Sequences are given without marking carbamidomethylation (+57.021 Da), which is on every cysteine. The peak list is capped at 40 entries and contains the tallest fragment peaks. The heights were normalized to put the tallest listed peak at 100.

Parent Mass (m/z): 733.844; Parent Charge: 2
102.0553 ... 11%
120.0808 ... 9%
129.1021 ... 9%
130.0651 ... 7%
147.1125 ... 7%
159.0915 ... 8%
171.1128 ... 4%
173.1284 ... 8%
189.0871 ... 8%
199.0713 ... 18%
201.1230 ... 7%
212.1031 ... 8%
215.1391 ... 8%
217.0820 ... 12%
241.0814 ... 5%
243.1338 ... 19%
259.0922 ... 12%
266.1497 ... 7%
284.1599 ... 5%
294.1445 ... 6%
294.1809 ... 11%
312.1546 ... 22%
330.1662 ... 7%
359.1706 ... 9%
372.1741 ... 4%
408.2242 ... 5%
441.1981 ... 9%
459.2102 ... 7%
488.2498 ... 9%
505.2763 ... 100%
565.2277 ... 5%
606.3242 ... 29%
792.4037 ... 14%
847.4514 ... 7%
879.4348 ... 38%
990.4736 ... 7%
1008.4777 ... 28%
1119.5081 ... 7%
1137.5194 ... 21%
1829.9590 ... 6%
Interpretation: ESLEESWTPNFK (99%)
PTMs: none
Formula: C66H95N15O23
Calculated mass: 1465.6725 Da
Explained intensity: 91%
Bonds covered: 10 of 11
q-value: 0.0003
Protein match: Collagen triple helix repeat-containing protein 1 (cthrc1.S, A0A1L8FTQ1)
Location: 88-99
Species: Xenopus laevis
Measured neutral mass: 1465.673 Da
Residues the ladder does not order: E1-S2
Fragment matches:
  102.0553 a1
  120.0808 immonium F
  129.1021 y1-H2O
  147.1125 y1
  159.0915 immonium W
  173.1284 internal-SL-CO
  189.0871 a2
  199.0713 b2-H2O
  201.1230 internal-SL
  212.1031 internal-PN
  215.1391 internal-LE-CO
  217.0820 b2
  241.0814 internal-EE-H2O
  243.1338 internal-LE
  259.0922 internal-EE
  294.1809 y2
  312.1546 b3-H2O
  330.1662 b3
  359.1706 internal-PNF
  372.1741 internal-LEE
  408.2242 y3
  441.1981 b4-H2O
  459.2102 b4
  488.2498 y4-NH3
  505.2763 y4
  606.3242 y5
  792.4037 y6
  879.4348 y7
  990.4736 y8-H2O
  1008.4777 y8
  1119.5081 y9-H2O
  1137.5194 y9

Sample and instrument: Sample: Xenopus laevis. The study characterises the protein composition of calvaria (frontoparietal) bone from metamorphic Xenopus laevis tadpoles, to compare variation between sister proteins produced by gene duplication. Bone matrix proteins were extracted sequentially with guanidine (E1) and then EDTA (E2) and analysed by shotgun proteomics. Digestion was done with trypsin. Note that the instrument was Q Exactive HF-X. Note that fragments of known charge are reported as if singly charged.